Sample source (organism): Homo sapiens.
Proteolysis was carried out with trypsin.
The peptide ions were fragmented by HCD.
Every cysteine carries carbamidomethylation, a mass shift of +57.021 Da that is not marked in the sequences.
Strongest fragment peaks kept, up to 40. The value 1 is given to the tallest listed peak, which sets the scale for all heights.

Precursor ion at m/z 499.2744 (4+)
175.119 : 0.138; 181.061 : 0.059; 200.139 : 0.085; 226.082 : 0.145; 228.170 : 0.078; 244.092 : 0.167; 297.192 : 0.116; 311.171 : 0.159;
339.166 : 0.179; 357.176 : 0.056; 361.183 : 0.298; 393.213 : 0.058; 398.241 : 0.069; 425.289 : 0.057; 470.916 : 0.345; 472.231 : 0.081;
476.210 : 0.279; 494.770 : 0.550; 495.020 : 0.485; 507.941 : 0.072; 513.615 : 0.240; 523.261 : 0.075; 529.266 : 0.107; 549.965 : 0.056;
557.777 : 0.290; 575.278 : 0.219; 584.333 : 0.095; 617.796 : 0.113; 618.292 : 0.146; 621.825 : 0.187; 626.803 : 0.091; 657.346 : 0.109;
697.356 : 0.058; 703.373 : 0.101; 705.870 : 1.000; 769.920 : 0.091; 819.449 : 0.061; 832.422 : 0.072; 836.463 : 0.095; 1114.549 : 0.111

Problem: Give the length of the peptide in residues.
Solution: It has 18 residues.

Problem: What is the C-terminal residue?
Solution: Arginine, symbol R.

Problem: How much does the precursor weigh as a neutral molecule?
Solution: Subtract 1.00728 from the m/z and multiply the result by 4: 1993.068 Da.

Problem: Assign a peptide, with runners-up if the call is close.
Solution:
1. ENIVKPAKGPQEKVDGER | confident

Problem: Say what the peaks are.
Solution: y1 +R = 175.119, y3 +GE = 361.183, y4 +D = 476.210, y5 +V = 575.278, y6 +K = 703.373, y7 +E = 832.422, y9 2+ +PQ = 529.266, y10 +G = 1114.549, y10 2+ = 557.777, y11 2+ +K = 621.825, y12 2+ +A = 657.346, y13 2+ +P = 705.870, y13 3+ = 470.916, y14 2+ +K = 769.920, y14 3+ = 513.615, y15 2+ +V = 819.449, b2 +EN = 244.092, b3 +I = 357.176, y8-NH3 2+ = 472.231, y13-NH3 2+ = 697.356, b2-H2O = 226.082, b3-H2O = 339.166, precursor-H2O 4+ = 494.770, precursor-NH3 4+ = 495.020, int(AK) = 200.139, int(VK) = 228.170, int(KPA) = 297.192, int(KPAK) = 425.289